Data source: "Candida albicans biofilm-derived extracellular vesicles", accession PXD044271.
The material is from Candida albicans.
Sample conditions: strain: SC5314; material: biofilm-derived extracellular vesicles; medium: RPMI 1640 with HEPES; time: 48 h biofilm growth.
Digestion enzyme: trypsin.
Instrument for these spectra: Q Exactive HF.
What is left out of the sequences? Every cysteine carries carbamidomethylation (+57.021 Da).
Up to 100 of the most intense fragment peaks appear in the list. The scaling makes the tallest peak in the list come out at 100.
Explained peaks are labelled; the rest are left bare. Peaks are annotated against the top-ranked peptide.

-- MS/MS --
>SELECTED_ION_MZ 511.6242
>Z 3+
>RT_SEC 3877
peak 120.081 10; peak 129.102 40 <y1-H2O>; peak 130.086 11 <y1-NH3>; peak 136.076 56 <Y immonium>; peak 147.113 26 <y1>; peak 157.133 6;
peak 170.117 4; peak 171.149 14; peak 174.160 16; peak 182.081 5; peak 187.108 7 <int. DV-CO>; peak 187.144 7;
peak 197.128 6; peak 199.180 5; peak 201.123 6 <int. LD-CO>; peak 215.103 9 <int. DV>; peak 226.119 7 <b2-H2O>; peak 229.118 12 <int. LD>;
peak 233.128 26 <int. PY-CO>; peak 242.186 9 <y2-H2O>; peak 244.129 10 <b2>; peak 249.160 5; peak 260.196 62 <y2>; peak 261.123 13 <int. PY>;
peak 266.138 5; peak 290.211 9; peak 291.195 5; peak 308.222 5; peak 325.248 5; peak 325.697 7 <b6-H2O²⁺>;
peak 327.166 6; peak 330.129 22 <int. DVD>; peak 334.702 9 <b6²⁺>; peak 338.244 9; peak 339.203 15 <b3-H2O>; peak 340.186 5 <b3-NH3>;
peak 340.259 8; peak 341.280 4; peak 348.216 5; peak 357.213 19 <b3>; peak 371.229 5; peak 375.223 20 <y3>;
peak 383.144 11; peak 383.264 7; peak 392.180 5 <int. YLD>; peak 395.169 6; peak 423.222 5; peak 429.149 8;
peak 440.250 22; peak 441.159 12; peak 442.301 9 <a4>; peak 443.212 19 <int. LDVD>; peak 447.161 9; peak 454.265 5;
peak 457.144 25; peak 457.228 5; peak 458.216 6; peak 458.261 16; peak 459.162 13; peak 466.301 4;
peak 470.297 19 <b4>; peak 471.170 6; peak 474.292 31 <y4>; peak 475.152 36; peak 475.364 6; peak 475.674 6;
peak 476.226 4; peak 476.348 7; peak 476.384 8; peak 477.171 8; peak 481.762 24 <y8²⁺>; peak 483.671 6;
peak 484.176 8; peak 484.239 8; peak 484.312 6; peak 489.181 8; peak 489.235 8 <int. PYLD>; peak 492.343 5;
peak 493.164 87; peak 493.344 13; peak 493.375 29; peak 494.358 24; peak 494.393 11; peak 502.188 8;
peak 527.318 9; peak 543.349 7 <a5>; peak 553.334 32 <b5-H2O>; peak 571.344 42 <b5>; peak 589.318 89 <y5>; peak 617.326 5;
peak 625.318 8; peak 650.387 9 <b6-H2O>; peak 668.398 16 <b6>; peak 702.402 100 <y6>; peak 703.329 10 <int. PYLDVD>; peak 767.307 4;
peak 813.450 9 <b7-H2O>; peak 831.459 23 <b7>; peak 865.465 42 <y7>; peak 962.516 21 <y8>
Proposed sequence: DKLITPYLDVDLK, probability 0.99
Elemental formula: C71H117N15O22
Calculated mass: 1531.8498 Da
Error: +0.7 ppm
Bonds covered: 11 of 12
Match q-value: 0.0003
Protein: Isocitrate dehydrogenase [NADP] (IDP2, A0A1D8PS79)
Taxon: Candida albicans
Order taken from the database: D1-K2